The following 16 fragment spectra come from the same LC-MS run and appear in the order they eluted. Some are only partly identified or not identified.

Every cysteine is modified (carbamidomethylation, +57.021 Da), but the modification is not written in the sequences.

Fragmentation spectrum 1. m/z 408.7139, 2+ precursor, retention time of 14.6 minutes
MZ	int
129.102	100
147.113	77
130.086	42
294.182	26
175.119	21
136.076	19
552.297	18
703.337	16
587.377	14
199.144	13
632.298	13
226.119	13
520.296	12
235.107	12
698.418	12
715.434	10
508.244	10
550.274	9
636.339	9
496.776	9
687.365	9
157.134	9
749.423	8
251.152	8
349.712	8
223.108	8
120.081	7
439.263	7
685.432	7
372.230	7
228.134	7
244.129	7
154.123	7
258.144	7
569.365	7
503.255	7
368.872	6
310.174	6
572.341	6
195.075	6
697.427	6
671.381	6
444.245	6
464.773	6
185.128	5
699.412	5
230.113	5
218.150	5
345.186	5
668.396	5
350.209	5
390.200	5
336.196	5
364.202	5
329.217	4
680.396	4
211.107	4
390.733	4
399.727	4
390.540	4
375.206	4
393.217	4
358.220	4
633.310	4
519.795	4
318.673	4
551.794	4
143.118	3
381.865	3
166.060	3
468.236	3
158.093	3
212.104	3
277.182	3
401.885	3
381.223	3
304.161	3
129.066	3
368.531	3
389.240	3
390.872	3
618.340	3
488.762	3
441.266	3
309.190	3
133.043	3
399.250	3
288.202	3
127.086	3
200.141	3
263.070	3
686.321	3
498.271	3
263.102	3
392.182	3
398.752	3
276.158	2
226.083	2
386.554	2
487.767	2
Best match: LAEQAER
Reliability: 0.90
Also possible: none in contention
Mods: none
Precursor mass error: -0.6 ppm
Intensity explained: 9%
Bonds covered: 5 of 6
Precursor neutral mass: 815.413 Da
Assignments: 157.134 [a_2] | 158.093 [y_1-NH3] | 175.119 [y_1] | 185.128 [b_2] | 304.161 [y_2] | 503.255 [y_4] | 632.298 [y_5] | 703.337 [y_6]

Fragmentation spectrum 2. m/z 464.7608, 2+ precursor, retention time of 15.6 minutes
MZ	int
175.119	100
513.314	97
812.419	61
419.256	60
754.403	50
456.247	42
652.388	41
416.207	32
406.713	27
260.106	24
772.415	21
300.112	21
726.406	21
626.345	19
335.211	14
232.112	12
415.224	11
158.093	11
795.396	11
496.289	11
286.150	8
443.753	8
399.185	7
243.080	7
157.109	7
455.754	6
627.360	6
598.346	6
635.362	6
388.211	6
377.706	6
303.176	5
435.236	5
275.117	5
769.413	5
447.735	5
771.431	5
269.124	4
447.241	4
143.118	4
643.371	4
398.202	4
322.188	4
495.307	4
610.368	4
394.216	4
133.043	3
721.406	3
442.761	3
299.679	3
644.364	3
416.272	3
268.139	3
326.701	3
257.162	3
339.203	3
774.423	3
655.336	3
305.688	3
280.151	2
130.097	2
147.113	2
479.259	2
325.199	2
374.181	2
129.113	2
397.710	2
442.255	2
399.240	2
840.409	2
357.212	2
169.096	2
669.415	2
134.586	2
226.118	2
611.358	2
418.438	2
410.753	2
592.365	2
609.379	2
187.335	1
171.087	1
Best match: VCRPLQR
Reliability: 0.45
Also possible: anything else 0.55
Precursor neutral mass: 927.507 Da
Assignments: 129.113 [imm(R)] | 133.043 [imm(C(cam))] | 157.109 [y_1-H2O] | 158.093 [y_1-NH3] | 175.119 [y_1] | 232.112 [a_2] | 257.162 [y_4 2+] | 260.106 [b_2] | 286.150 [y_2-NH3] | 303.176 [y_2] | 326.701 [y_5-NH3 2+] | 335.211 [y_5 2+] | 339.203 [int. PLQ] | 377.706 [b_6 2+] | 388.211 [a_3] | 399.185 [b_3-NH3] | 406.713 [y_6-NH3 2+] | 415.224 [y_6 2+] | 416.207 [b_3] | 455.754 [precursor-H2O 2+] | 456.247 [precursor-NH3 2+] | 495.307 [y_4-H2O] | 496.289 [y_4-NH3] | 513.314 [y_4] | 598.346 [a_5] | 626.345 [b_5] | 652.388 [y_5-NH3] | 669.415 [y_5] | 726.406 [a_6] | 754.403 [b_6] | 812.419 [y_6-NH3]

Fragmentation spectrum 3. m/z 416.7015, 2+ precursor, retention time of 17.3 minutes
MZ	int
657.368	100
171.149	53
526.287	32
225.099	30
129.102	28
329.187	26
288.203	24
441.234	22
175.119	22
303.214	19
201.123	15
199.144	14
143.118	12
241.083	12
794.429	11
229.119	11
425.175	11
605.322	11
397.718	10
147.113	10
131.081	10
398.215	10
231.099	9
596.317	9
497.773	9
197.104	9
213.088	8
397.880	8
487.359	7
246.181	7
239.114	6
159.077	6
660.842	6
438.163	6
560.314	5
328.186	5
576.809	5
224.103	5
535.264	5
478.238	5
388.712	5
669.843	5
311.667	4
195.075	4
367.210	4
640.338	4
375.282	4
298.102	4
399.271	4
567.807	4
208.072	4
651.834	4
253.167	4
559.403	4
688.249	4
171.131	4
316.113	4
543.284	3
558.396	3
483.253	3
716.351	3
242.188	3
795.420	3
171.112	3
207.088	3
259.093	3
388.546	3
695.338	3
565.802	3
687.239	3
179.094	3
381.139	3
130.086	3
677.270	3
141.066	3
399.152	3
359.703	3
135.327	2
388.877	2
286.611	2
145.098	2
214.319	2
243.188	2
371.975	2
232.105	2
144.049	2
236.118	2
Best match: no peptide assigned
Precursor neutral mass: 831.388 Da

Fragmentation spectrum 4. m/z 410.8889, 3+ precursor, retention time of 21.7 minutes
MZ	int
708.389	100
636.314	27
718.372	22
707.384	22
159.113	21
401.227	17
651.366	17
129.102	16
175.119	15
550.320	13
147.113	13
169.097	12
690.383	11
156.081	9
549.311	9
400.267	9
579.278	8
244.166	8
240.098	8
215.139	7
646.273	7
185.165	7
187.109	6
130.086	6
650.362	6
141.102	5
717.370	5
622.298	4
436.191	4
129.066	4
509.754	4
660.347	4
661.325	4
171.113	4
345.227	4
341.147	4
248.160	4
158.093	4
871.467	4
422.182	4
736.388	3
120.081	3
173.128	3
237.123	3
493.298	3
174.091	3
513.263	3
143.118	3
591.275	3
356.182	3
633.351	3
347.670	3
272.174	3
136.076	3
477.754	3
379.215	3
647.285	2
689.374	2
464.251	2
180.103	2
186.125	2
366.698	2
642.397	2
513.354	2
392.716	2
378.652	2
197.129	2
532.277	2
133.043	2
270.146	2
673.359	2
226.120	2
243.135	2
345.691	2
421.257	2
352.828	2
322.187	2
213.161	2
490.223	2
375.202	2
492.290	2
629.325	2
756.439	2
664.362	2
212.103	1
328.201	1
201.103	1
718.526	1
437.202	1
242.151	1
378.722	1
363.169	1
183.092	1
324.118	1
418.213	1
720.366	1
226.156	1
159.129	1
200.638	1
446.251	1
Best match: no confident match
Precursor neutral mass: 1229.645 Da

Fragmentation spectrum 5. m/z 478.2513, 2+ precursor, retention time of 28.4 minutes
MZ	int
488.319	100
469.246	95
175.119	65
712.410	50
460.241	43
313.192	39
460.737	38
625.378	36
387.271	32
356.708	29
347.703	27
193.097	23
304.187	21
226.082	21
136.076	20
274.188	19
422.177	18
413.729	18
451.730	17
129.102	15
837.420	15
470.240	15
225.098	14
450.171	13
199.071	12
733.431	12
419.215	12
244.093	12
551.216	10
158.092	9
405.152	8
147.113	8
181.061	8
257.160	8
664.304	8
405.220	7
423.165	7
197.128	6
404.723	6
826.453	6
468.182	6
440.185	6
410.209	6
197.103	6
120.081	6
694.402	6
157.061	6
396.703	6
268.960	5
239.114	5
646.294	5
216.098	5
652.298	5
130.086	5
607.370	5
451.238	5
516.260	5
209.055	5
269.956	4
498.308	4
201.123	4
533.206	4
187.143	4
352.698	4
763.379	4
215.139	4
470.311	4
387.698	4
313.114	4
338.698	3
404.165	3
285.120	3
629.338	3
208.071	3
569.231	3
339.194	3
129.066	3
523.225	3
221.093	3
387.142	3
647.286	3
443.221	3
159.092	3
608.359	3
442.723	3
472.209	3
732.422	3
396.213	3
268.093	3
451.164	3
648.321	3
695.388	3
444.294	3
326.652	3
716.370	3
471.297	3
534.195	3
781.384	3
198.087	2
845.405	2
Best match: [-17.0265]-QNQQSLVR
Reliability: 0.30
Also possible: anything else 0.70
Precursor neutral mass: 954.488 Da
Assignments: 158.092 [y_1-NH3] | 175.119 [y_1] | 198.087 [a_2] | 208.071 [b_2-H2O] | 209.055 [b_2-NH3] | 226.082 [b_2] | 257.160 [y_2-NH3] | 274.188 [y_2] | 356.708 [y_6-H2O 2+] | 387.271 [y_3] | 413.729 [y_7-H2O 2+] | 469.246 [precursor-H2O 2+] | 551.216 [b_5-H2O] | 569.231 [b_5] | 664.304 [b_6-H2O] | 712.410 [y_6-H2O] | 763.379 [b_7-H2O] | 781.384 [b_7] | 826.453 [y_7-H2O]

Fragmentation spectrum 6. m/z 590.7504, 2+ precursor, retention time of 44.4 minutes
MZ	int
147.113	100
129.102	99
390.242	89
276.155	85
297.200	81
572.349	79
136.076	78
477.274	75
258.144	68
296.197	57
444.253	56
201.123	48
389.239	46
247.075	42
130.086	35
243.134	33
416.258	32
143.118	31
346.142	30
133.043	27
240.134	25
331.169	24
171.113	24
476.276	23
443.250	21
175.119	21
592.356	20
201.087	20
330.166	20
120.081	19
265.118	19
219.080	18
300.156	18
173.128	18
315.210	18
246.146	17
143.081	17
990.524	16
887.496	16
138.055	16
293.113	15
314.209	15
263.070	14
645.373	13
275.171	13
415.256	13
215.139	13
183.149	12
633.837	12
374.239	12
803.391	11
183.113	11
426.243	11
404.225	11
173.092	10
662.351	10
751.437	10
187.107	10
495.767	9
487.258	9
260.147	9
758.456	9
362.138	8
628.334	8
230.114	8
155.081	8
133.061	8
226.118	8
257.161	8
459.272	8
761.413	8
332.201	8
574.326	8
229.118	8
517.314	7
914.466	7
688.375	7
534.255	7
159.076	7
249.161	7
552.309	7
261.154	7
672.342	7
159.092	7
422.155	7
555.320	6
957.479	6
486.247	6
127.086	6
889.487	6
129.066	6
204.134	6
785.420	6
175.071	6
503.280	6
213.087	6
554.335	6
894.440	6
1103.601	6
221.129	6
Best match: unassigned
Precursor neutral mass: 1179.486 Da
Seems to contain ions of: AAM[+15.9949]DVYLTQVKDSANK/3 at m/z 590.63, with 143.081 [b_2] | 147.113 [y_1] | 261.154 [y_2] | 534.255 [y_5] | 662.351 [y_6] | 761.413 [y_7] | 990.524 [y_9] | 1103.601 [y_10]

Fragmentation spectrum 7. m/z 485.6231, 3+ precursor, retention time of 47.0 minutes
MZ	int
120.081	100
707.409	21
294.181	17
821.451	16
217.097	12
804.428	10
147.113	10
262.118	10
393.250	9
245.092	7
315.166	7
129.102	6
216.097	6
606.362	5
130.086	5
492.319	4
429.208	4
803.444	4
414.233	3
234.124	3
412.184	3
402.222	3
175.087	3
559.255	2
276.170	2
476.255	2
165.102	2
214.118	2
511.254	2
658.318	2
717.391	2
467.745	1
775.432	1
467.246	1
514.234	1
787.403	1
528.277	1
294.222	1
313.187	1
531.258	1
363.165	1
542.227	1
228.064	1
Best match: unknown
Precursor neutral mass: 1453.847 Da
Seems to contain ions of: FNTNVVFK/2 at m/z 484.76, with 147.113 [y_1] | 262.118 [b_2] | 294.181 [y_2] | 363.165 [b_3] | 393.250 [y_3] | 492.319 [y_4] | 606.362 [y_5] | 707.409 [y_6] | 821.451 [y_7]

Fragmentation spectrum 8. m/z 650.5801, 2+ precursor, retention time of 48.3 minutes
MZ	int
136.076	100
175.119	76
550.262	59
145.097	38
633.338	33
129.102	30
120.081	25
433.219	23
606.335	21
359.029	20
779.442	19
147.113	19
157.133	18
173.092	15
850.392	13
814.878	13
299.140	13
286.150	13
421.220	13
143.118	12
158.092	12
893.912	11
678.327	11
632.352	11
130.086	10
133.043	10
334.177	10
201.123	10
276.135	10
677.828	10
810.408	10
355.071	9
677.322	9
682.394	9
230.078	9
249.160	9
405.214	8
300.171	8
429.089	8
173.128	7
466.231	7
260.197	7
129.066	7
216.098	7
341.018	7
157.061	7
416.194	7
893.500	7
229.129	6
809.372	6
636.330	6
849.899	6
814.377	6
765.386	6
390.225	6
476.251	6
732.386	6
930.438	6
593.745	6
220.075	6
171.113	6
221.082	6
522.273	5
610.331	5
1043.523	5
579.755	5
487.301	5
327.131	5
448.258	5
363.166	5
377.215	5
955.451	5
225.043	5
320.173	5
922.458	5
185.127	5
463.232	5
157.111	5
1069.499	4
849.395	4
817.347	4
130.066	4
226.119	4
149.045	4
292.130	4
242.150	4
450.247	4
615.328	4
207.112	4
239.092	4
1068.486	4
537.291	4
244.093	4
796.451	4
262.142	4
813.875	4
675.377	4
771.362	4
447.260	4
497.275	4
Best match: unidentified
Precursor neutral mass: 1299.146 Da

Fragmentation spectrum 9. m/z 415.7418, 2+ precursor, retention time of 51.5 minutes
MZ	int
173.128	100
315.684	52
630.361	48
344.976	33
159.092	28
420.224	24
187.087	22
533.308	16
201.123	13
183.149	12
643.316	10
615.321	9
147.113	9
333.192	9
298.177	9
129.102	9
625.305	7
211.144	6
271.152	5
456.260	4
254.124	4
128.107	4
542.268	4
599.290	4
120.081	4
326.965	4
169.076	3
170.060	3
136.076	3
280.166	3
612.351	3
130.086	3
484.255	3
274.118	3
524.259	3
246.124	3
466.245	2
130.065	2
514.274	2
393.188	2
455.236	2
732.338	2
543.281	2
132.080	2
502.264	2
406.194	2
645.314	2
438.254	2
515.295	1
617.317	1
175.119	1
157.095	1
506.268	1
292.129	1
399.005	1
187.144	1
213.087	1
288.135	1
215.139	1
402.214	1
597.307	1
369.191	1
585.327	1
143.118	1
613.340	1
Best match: SIPLSWK
Reliability: 0.80
Also possible: anything else 0.20
Precursor neutral mass: 829.469 Da
Assignments: 129.102 [y_1-H2O] | 130.086 [y_1-NH3] | 147.113 [y_1] | 159.092 [imm(W)] | 173.128 [a_2] | 183.149 [int. IP-CO] | 201.123 [b_2] | 211.144 [int. IP] | 246.124 [int. SW-CO] | 274.118 [int. SW] | 280.166 [b_3-H2O] | 298.177 [b_3] | 315.684 [y_5 2+] | 333.192 [y_2] | 402.214 [y_3-H2O] | 420.224 [y_3] | 484.255 [int. PLSW] | 515.295 [y_4-H2O] | 533.308 [y_4] | 612.351 [y_5-H2O] | 613.340 [y_5-NH3] | 630.361 [y_5]

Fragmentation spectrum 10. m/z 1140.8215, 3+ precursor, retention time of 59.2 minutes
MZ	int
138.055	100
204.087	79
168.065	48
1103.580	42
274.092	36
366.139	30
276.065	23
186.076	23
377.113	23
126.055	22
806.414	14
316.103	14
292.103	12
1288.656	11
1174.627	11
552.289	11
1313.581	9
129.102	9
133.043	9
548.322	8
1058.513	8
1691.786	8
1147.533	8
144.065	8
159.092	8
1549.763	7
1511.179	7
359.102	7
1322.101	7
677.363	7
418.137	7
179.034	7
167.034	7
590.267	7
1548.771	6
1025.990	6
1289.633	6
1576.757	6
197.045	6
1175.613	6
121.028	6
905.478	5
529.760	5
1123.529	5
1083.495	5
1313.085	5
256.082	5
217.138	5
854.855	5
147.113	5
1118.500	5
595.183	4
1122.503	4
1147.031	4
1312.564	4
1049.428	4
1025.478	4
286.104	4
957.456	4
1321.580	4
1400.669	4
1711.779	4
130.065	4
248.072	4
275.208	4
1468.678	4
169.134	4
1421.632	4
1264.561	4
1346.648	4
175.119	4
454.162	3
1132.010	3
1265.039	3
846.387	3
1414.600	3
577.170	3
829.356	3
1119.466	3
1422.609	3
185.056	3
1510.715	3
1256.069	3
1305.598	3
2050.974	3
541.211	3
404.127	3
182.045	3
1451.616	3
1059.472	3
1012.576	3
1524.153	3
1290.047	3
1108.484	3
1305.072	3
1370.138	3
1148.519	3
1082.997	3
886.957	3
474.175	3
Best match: not identified
Precursor neutral mass: 3419.443 Da

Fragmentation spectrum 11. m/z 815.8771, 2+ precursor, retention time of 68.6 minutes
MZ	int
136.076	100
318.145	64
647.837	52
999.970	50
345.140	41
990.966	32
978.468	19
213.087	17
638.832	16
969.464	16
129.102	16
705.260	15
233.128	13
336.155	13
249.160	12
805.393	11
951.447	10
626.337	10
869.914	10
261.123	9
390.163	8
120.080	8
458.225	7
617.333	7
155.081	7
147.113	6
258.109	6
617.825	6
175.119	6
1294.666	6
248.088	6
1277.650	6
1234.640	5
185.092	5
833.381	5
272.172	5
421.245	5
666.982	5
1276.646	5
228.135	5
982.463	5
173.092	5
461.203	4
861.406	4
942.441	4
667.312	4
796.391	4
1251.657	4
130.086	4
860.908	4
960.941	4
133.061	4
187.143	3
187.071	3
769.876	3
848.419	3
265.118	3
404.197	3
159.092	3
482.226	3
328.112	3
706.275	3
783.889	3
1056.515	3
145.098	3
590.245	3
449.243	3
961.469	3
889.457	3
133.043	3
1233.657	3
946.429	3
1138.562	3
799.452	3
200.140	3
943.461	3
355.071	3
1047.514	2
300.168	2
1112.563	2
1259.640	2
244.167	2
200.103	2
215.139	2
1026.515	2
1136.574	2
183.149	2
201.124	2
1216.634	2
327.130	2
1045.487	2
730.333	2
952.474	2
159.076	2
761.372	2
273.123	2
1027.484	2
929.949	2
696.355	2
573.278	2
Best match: no reliable match
Precursor neutral mass: 1629.740 Da

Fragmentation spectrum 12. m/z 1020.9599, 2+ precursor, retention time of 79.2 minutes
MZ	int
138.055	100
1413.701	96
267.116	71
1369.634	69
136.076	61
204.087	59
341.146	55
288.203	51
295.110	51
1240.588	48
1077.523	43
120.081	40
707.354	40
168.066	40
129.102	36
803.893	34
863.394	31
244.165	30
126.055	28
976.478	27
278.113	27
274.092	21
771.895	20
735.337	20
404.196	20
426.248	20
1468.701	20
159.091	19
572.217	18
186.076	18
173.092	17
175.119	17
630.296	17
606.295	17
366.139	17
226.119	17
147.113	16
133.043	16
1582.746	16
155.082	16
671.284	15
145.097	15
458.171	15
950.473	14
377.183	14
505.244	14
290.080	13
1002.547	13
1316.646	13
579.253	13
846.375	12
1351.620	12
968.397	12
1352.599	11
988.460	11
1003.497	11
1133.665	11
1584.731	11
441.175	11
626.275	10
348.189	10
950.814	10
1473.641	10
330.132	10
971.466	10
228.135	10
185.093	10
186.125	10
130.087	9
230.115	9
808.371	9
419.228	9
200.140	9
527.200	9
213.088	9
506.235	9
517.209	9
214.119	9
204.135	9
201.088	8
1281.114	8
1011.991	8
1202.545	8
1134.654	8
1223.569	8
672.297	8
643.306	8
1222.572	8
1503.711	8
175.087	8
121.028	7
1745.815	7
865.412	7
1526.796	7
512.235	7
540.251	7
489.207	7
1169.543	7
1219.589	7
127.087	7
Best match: none found
Precursor neutral mass: 2039.905 Da
Seems to contain ions of: MYYNVEYTIQETTCPK/2 at m/z 1020.46, with 147.113 [y_1] | 244.165 [y_2] | 295.110 [b_2] | 404.196 [y_3] | 458.171 [b_3] | 505.244 [y_4] | 572.217 [b_4] | 606.295 [y_5] | 671.284 [b_5] | 735.337 [y_6] | 863.394 [y_7] | 976.478 [y_8] | 1077.523 [y_9] | 1240.588 [y_10] | 1369.634 [y_11] | 1468.701 [y_12] | 1582.746 [y_13] | 1745.815 [y_14]

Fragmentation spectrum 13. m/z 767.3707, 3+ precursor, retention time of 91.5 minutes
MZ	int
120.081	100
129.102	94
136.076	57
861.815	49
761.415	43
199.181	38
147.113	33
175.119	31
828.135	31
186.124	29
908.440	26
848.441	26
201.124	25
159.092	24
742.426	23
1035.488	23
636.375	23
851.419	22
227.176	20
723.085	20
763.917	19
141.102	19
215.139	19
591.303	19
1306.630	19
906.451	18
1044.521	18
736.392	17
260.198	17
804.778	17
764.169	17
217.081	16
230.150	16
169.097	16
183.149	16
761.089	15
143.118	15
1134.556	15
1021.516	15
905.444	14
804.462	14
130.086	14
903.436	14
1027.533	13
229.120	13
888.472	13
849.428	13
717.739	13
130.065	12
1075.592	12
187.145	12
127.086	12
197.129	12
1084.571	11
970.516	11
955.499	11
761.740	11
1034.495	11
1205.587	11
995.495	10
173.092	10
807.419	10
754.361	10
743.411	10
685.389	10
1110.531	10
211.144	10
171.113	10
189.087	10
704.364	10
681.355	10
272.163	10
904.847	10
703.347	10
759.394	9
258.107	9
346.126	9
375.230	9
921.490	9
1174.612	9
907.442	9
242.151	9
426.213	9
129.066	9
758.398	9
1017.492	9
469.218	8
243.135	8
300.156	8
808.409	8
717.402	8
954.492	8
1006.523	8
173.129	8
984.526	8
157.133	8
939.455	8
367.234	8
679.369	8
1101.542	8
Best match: ELGITNAFADSADFSGISEEVK
Reliability: 0.90
Also possible: none in contention
Mods: none
Precursor mass error: +2.0 ppm
Intensity explained: 25%
Bonds covered: 9 of 21
Source protein: Serpin domain-containing protein (LOC127368456, A0A8C4H2Q1)
Organism: Dicentrarchus labrax
Precursor neutral mass: 2299.090 Da
Assignments: 120.081 [imm(F)] | 129.102 [y_1-H2O] | 130.086 [y_1-NH3] | 147.113 [y_1] | 215.139 [a_2] | 243.135 [b_2] | 272.163 [a_3] | 300.156 [b_3] | 375.230 [y_3] | 591.303 [y_5] | 681.355 [b_7-H2O] | 761.415 [y_7] | 848.441 [y_8] | 995.495 [y_9] | 1101.542 [b_11-H2O] | 1110.531 [y_10]

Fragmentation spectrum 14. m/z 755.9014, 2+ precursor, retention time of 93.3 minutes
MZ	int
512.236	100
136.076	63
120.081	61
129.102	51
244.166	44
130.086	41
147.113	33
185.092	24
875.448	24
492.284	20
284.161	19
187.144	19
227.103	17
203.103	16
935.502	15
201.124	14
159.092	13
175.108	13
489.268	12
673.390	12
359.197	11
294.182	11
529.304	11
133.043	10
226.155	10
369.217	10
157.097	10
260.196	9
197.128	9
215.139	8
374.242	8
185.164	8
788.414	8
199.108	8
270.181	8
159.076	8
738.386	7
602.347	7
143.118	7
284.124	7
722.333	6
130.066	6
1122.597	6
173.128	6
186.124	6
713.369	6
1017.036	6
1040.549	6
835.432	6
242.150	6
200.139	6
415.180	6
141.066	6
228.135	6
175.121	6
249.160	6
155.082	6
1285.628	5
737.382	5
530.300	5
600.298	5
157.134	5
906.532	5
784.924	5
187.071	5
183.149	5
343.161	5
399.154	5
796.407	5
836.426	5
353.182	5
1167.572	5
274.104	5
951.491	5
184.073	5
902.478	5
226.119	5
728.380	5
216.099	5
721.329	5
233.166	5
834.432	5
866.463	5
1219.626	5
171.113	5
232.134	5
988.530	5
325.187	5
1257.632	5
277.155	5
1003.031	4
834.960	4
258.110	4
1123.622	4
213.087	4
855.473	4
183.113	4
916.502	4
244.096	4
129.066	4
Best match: none found
Precursor neutral mass: 1509.788 Da

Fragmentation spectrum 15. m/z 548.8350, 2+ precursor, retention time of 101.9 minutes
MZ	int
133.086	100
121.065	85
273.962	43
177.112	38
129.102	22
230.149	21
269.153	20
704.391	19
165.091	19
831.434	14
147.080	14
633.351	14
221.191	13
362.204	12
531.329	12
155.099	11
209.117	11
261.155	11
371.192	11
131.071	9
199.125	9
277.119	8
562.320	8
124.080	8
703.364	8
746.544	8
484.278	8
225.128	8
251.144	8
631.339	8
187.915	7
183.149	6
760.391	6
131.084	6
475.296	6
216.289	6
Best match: no reliable match
Precursor neutral mass: 1095.655 Da

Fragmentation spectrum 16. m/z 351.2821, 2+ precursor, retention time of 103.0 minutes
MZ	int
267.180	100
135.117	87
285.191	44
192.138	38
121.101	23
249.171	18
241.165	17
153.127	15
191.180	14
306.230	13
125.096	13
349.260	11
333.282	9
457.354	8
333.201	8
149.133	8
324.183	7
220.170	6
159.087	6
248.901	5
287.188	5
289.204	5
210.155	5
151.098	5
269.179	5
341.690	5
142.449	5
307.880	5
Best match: no reliable match
Precursor neutral mass: 700.550 Da

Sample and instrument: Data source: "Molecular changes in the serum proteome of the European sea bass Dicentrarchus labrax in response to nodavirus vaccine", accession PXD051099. The sample was prepared from Dicentrarchus labrax. Experimental condition: material: blood serum. Proteins were proteolysed with trypsin. The peptides were measured on Orbitrap Exploris 480.